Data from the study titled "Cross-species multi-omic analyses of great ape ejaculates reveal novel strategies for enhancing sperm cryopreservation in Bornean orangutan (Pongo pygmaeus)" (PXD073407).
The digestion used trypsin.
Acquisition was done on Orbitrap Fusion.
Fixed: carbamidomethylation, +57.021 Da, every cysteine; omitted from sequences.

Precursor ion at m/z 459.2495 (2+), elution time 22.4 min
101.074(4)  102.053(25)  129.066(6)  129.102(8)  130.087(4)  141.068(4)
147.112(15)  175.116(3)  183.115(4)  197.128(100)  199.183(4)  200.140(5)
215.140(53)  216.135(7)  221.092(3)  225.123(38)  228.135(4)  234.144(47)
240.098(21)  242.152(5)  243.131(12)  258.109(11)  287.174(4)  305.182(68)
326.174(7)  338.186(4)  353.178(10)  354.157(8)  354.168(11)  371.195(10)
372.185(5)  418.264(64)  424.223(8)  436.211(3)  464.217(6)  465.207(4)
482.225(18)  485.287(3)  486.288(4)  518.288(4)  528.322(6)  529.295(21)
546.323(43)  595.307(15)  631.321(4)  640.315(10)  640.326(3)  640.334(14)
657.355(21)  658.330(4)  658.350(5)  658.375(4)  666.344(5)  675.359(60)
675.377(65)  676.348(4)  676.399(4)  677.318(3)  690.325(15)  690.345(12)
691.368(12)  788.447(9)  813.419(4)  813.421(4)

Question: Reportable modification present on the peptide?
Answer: No.

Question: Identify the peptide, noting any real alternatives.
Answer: ELEQLASK (confidence 0.99)

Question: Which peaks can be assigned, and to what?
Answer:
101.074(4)[unassigned]  102.053(25)[a1]  129.066(6)[unassigned]  129.102(8)[y1-18]  130.087(4)[y1-17]  141.068(4)[unassigned]
147.112(15)[y1]  175.116(3)[unassigned]  183.115(4)[unassigned]  197.128(100)[unassigned]  199.183(4)[unassigned]  200.140(5)[unassigned]
215.140(53)[a2]  216.135(7)[y2-18]  221.092(3)[unassigned]  225.123(38)[b2-18]  228.135(4)[unassigned]  234.144(47)[y2]
240.098(21)[int. EQ-18]  242.152(5)[unassigned]  243.131(12)[b2]  258.109(11)[int. EQ]  287.174(4)[y3-18]  305.182(68)[y3]
326.174(7)[unassigned]  338.186(4)[y6(2+)]  353.178(10)[unassigned]  354.157(8)[unassigned]  354.168(11)[b3-18]  371.195(10)[unassigned]
372.185(5)[unassigned]  418.264(64)[y4]  424.223(8)[unassigned]  436.211(3)[unassigned]  464.217(6)[unassigned]  465.207(4)[unassigned]
482.225(18)[b4-18]  485.287(3)[unassigned]  486.288(4)[unassigned]  518.288(4)[unassigned]  528.322(6)[unassigned]  529.295(21)[y5-17]
546.323(43)[y5]  595.307(15)[b5-18]  631.321(4)[unassigned]  640.315(10)[unassigned]  640.326(3)[unassigned]  640.334(14)[unassigned]
657.355(21)[y6-18]  658.330(4)[unassigned]  658.350(5)[unassigned]  658.375(4)[unassigned]  666.344(5)[b6-18]  675.359(60)[y6]
675.377(65)[unassigned]  676.348(4)[unassigned]  676.399(4)[unassigned]  677.318(3)[unassigned]  690.325(15)[unassigned]  690.345(12)[unassigned]
691.368(12)[unassigned]  788.447(9)[y7]  813.419(4)[unassigned]  813.421(4)[unassigned]

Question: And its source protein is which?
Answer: Actin related protein T2 (ACTRT2, H2PXV4, Pan troglodytes), residues 318 to 325; it is shared, with other genes numbering 1.

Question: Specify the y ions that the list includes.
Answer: y1, y2, y3, y4, y5, y6 and y7.

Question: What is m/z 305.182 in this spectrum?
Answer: The m/z 305.182 peak is y3, meaning the last 3 residues (ASK), charge 1+.